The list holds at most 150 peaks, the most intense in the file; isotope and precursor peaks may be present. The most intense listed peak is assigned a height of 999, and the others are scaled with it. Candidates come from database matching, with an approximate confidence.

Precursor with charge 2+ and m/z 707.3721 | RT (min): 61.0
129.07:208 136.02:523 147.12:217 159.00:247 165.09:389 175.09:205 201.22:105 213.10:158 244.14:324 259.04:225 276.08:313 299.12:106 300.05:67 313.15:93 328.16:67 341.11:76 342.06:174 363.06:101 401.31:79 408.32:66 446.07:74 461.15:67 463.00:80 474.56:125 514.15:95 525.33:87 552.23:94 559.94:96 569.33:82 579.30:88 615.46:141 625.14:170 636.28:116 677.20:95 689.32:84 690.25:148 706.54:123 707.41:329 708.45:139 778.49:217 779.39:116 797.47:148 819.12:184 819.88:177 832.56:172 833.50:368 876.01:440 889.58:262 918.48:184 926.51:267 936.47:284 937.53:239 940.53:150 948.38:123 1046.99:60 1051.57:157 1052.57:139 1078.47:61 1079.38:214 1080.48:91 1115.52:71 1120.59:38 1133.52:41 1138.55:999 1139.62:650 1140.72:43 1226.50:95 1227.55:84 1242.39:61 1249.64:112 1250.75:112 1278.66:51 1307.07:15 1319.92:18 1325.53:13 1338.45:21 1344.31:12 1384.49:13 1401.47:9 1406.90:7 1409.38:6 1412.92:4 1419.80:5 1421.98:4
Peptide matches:
1) FQSDGTYTLIIR - very high
Modified residues: none
Calculated monoisotopic mass: 1412.7300 Da
Mass error: -0.2 ppm
Explained intensity: 36%
Bond coverage: 7 of 11
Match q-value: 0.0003
Measured neutral mass: 1412.730 Da
Explained peaks: 136.02 Imm-Y, 175.09 y1+, 259.04 b2-NH3+, 276.08 b2+, 363.06 b3+, 401.31 y3+, 461.15 b4-NH3+, 615.46 y5+, 636.28 b6+, 778.49 y6+, 779.39 y6+ M+1, 918.48 y8-H2O+, 936.47 y8+, 1051.57 y9+, 1120.59 y10-H2O+, 1138.55 y10+, 1139.62 y10+ M+1, 1249.64 y11-NH3+

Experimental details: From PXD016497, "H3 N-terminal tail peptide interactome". Derived from Xenopus laevis. Sample conditions: material: egg extract; extract: biotinylated H3.3 N-terminal tail peptide pull-down, streptavidin beads. Cleaved with trypsin. Instrument and fragmentation method: Orbitrap Fusion, HCD. Fragment masses are of low resolution, good to about 0.5 m/z.